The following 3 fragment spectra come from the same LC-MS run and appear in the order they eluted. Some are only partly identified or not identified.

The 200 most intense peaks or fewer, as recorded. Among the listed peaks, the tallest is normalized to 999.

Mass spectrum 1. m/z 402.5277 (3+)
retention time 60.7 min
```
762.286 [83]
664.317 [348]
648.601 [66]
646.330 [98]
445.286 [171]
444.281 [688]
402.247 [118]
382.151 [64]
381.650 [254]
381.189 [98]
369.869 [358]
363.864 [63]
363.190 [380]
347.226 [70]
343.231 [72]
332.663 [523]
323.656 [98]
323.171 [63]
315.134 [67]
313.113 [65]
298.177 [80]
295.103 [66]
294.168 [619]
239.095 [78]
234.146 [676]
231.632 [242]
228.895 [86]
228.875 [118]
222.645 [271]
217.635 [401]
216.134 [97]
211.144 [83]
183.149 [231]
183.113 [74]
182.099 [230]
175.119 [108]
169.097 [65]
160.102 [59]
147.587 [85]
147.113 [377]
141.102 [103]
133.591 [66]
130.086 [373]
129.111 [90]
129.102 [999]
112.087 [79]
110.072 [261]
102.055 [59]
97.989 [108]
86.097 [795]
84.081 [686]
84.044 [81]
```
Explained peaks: 147.11: y1 +K | 234.15: y2 +S | 347.23: y3 +I | 444.28: y4 +P | 222.65: y4(2+) | 646.33: y6 +SD | 294.17: b2 +RH | 147.59: b2(2+) | 762.29: b6 | 381.65: b6(2+) | 129.10: y1-H2O | 130.09: y1-NH3 | 216.13: y2-H2O | 363.19: b3-H3PO4 | 182.10: b3-H3PO4(2+) | 231.63: b4-H3PO4(2+) | 315.13: b5-H2O(2+) | 664.32: b6-H3PO4 | 332.66: b6-H3PO4(2+) | 381.19: b7-H3PO4(2+) | 129.11: a1 | 369.87: precursor-H3PO4(3+) | 183.15: int(PI-CO) | 211.14: int(PI) | 298.18: int(PIS) | 84.08: immonium K-NH3 | 86.10: immonium L/I | 110.07: immonium H | 112.09: immonium R-NH3 | 382.15: b6(2+) isotope | 445.29: y4 isotope
Possible sequences:
1. RHS[+79.9663]VSDPISK (0.99)
Modifications: phosphorylation on S3 | Precursor error: +0.9 ppm | Bonds covered: 6 of 9 | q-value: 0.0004 | Precursor neutral mass: 1204.561 Da

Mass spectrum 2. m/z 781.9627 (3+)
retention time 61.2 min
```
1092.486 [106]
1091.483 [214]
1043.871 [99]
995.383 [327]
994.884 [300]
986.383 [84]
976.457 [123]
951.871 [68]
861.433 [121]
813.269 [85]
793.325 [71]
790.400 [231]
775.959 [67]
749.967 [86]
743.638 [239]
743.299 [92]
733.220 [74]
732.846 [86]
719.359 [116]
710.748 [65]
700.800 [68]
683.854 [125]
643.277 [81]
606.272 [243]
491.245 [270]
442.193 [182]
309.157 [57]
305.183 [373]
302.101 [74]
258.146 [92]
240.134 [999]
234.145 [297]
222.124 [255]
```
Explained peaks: 234.15: y2 +SK | 305.18: y3 +A | 491.25: y5 +AD | 606.27: y6 +D | 719.36: y7 +L | 790.40: y8 +A | 861.43: y9 +A | 976.46: y10 +D | 1091.48: y11 +D | 643.28: y13(2+) +GH | 700.80: y14(2+) +D | 1043.87: y20(2+) | 258.15: b2 +EK | 813.27: b15(2+) | 793.33: y16-NH3(2+) | 994.88: y20-H3PO4(2+) | 240.13: b2-H2O | 442.19: b4-H2O | 733.22: b13-H2O(2+) | 775.96: precursor-H2O(3+) | 302.10: int(DDA) | 995.38: y20-H3PO4(2+) isotope | 1092.49: y11 isotope
Possible sequences:
1. EKSDS[+79.9663]DSDDGHDDAALDADASK (0.50)
2. EKSDSDS[+79.9663]DDGHDDAALDADASK (0.30)
3. EKS[+79.9663]DSDSDDGHDDAALDADASK (0.15)
Precursor neutral mass: 2342.866 Da

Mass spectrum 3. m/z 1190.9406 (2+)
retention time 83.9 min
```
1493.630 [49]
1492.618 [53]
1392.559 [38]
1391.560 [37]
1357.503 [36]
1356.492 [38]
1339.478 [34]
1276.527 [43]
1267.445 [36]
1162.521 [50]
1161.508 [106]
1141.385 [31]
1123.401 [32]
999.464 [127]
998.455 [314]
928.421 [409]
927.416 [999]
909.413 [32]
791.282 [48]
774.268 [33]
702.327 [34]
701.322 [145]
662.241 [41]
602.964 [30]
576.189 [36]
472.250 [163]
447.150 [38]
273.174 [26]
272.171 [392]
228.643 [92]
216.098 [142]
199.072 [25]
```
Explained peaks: 272.17: y2 +PR | 472.25: y4 +AE | 701.32: y7 +GGD | 927.42: y9 +PE | 998.46: y10 +A | 1161.51: y11 +Y | 1276.53: y12 +D | 1391.56: y13 +D | 1492.62: y14 +T | 216.10: b2 +SQ | 909.41: y9-H2O | 199.07: b2-NH3 | 662.24: b6-H3PO4 | 791.28: b7-H3PO4 | 1356.49: b12-H3PO4 | 273.17: y2 isotope | 702.33: y7 isotope | 928.42: y9 isotope | 999.46: y10 isotope | 1357.50: b12-H3PO4 isotope | 1392.56: y13 isotope | 1493.63: y14 isotope
Possible sequences:
1. SQFS[+79.9663]DDETDDYAPEGGDAEPR (0.98)
Modifications: phosphorylation on S4 | Precursor error: +0.6 ppm | Bonds covered: 10 of 20 | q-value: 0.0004 | Precursor neutral mass: 2379.867 Da

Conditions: organism=Caenorhabditis elegans. The study asks how C. elegans encodes a learned salt concentration, and seeks neuronal targets of the kinase PKC-1. Neuron-specific proteins were biotinylated by pan-neuronal TurboID and enriched with streptavidin. Total and phosphopeptide profiles were then compared between pkc-1 loss-of-function mutants and worms expressing gain-of-function pkc-1 pan-neuronally, in triplicate. enzyme=trypsin. The instrument in this experiment was Q Exactive HF; ions were fragmented by HCD.